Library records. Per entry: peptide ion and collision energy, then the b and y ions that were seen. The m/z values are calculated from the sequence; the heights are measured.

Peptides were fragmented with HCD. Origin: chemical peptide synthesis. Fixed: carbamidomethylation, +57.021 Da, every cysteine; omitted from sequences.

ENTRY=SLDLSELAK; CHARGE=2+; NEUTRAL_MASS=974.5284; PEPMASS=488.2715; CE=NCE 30
147.113 → 61 "y1"
201.123 → 358 "b2"
218.150 → 69 "y2"
316.150 → 195 "b3"
331.234 → 75 "y3"
444.755 → 11 "y8++"
460.277 → 35 "y4"
547.309 → 210 "y5"
660.393 → 212 "y6"
758.393 → 18 "b7"
775.420 → 999 "y7"
888.504 → 14 "y8"

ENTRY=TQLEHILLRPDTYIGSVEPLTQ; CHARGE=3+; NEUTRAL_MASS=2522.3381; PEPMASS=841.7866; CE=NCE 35
147.076 → 678 "y1"
230.114 → 712 "b2"
248.124 → 999 "y2"
343.198 → 274 "b3"
361.208 → 37 "y3"
458.261 → 380 "y4"
472.240 → 93 "b4"
552.830 → 21 "b9++"
609.299 → 318 "b5"
658.870 → 100 "b11++"
709.394 → 118 "b12++"
722.383 → 237 "b6"
773.404 → 10 "y7"
790.925 → 251 "b13++"
835.467 → 110 "b7"
847.467 → 157 "b14++"
875.978 → 160 "b15++"
901.488 → 34 "y16++"
919.494 → 173 "b16++"
943.509 → 10 "y9"
948.551 → 80 "b8"
1033.549 → 85 "b18++"
1104.652 → 89 "b9"
1201.705 → 12 "b10"
1211.652 → 35 "y21++"
1316.732 → 89 "b11"
1580.843 → 29 "b13"
1693.927 → 13 "b14"
1750.949 → 14 "b15"
1837.981 → 18 "b16"

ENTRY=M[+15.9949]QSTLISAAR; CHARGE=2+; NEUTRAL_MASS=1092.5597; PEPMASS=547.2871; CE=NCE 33
175.119 → 315 "y1"
246.156 → 147 "y2"
276.101 → 517 "b2"
317.193 → 76 "y3"
363.133 → 186 "b3"
404.225 → 604 "y4"
464.181 → 38 "b4"
517.309 → 608 "y5"
577.265 → 17 "b5"
630.393 → 640 "y6"
731.441 → 544 "y7"
818.473 → 999 "y8"
848.418 → 17 "b8"
946.532 → 143 "y9"

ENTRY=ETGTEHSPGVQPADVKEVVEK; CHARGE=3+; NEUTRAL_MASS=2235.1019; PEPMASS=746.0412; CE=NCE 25
147.113 → 105 "y1"
231.098 → 64 "b2"
276.155 → 85 "y2"
288.119 → 10 "b3"
366.219 → 12 "y6++"
375.224 → 41 "y3"
389.167 → 21 "b4"
415.753 → 136 "y7++"
448.691 → 16 "b9++"
473.266 → 36 "y8++"
474.292 → 23 "y4"
498.225 → 98 "b10++"
508.785 → 17 "y9++"
518.209 → 26 "b5"
557.311 → 999 "y10++"
562.254 → 352 "b11++"
603.335 → 65 "y5"
610.781 → 20 "b12++"
621.340 → 87 "y11++"
646.299 → 30 "b13++"
655.268 → 70 "b6"
703.813 → 41 "b14++"
731.430 → 89 "y6"
742.300 → 181 "b7"
747.912 → 285 "y14++"
753.347 → 14 "b15++"
791.428 → 131 "y15++"
817.394 → 20 "b16++"
830.498 → 93 "y7"
839.353 → 10 "b8"
859.957 → 143 "y16++"
881.916 → 34 "b17++"
896.374 → 56 "b9"
924.479 → 37 "y17++"
931.450 → 40 "b18++"
945.525 → 128 "y8"
975.002 → 15 "y18++"
980.984 → 45 "b19++"
995.443 → 313 "b10"
1003.513 → 72 "y19++"
1016.562 → 71 "y9"
1045.505 → 54 "b20++"
1113.615 → 776 "y10"
1123.501 → 302 "b11"
1241.674 → 24 "y11"
1291.591 → 13 "b13"
1406.618 → 24 "b14"
1494.816 → 14 "y14"
1505.687 → 15 "b15"

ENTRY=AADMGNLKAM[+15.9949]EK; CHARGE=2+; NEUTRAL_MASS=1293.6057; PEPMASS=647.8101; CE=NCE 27
143.081 → 228 "b2"
147.113 → 132 "y1"
258.108 → 716 "b3"
276.155 → 80 "y2"
389.149 → 48 "b4"
423.191 → 123 "y3"
425.229 → 22 "y7++"
446.170 → 39 "b5"
453.739 → 131 "y8++"
494.228 → 290 "y4"
519.260 → 999 "y9++"
560.213 → 83 "b6"
576.773 → 843 "y10++"
612.292 → 330 "y11++"
622.323 → 300 "y5"
673.297 → 116 "b7"
735.407 → 162 "y6"
801.392 → 37 "b8"
849.450 → 124 "y7"
872.429 → 89 "b9"
906.471 → 600 "y8"
1019.465 → 92 "b10"
1037.512 → 154 "y9"
1148.507 → 72 "b11"
1152.539 → 199 "y10"

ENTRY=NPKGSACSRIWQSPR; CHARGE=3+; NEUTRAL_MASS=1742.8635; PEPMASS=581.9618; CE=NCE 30
175.119 → 40 "y1"
212.103 → 22 "b2"
272.172 → 5 "y2"
278.148 → 42 "b6++"
340.198 → 17 "b3"
359.204 → 11 "y3"
397.219 → 8 "b4"
484.251 → 4 "b5"
487.262 → 14 "y4"
515.283 → 7 "y8++"
595.298 → 18 "y9++"
630.817 → 29 "y10++"
673.342 → 16 "y5"
674.333 → 112 "y11++"
693.341 → 8 "b12++"
702.844 → 999 "y12++"
736.857 → 14 "b13++"
766.891 → 253 "y13++"
786.426 → 15 "y6"
815.418 → 62 "y14++"

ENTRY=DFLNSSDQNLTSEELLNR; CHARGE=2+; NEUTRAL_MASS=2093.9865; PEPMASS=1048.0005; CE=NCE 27
175.119 → 150 "y1"
263.103 → 613 "b2"
289.162 → 482 "y2"
376.187 → 277 "b3"
402.246 → 462 "y3"
490.230 → 150 "b4"
515.330 → 307 "y4"
577.262 → 175 "b5"
644.373 → 331 "y5"
664.294 → 32 "b6"
759.873 → 8 "y13++"
773.415 → 254 "y6"
779.321 → 67 "b7"
803.389 → 34 "y14++"
860.447 → 734 "y7"
907.379 → 51 "b8"
916.953 → 118 "y16++"
961.495 → 999 "y8"
1021.422 → 87 "b9"
1074.579 → 387 "y9"
1134.506 → 166 "b10"
1188.622 → 483 "y10"
1235.554 → 49 "b11"
1316.680 → 258 "y11"
1431.707 → 357 "y12"
1451.629 → 7 "b13"
1518.740 → 384 "y13"
1580.671 → 7 "b14"
1605.771 → 366 "y14"
1693.755 → 19 "b15"
1719.814 → 200 "y15"
1832.898 → 8 "y16"

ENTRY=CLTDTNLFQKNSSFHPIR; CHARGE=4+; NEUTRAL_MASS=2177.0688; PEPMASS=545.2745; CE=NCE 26
175.119 → 56 "y1"
261.661 → 50 "y4++"
274.122 → 161 "b2"
375.170 → 15 "b3"
385.256 → 230 "y3"
454.242 → 25 "y11+++"
491.937 → 20 "y12+++"
522.315 → 27 "y4"
543.296 → 101 "y9++"
563.634 → 138 "y14+++"
601.976 → 200 "y15+++"
607.325 → 57 "y10++"
635.659 → 999 "y16+++"
669.383 → 26 "y5"
673.353 → 68 "y17+++"
680.860 → 208 "y11++"
737.402 → 67 "y12++"
794.423 → 61 "y13++"
843.447 → 23 "y7"
844.947 → 50 "y14++"
902.460 → 29 "y15++"